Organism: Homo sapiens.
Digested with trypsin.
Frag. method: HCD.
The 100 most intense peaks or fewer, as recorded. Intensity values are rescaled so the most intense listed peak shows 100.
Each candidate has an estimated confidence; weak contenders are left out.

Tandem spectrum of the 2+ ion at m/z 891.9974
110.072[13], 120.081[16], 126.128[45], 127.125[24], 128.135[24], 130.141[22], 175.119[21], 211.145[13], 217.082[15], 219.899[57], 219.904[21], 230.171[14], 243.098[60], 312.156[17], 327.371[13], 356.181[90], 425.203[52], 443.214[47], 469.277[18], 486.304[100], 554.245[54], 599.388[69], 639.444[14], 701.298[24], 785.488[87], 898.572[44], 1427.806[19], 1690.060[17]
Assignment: [+42.0106]-AELSEEALLSVLPTIR
Match confidence: near certain, 99%
PTMs: acetylation on the N-terminus
Formula: C79H135N19O27
Calculated mass: 1781.9775 Da
Matched intensity: 82%
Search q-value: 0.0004
Protein: Ubiquitin carboxyl-terminal hydrolase 5 (USP5, P45974)
Taxon: Homo sapiens
Observed mass: 1781.980 Da
Matched peaks: 486.30 = y4, 356.18 = b3, 785.49 = y7, 599.39 = y5, 243.10 = b2, 554.25 = b5-H2O, 425.20 = b4-H2O, 443.21 = b4, 126.13 = reporter, 898.57 = y8, 701.30 = b6, 127.13 = reporter, 128.14 = reporter, 130.14 = reporter, 175.12 = y1, 1427.81 = y13, 469.28 = y4-NH3, 217.08 = internal SE, 211.15 = internal LP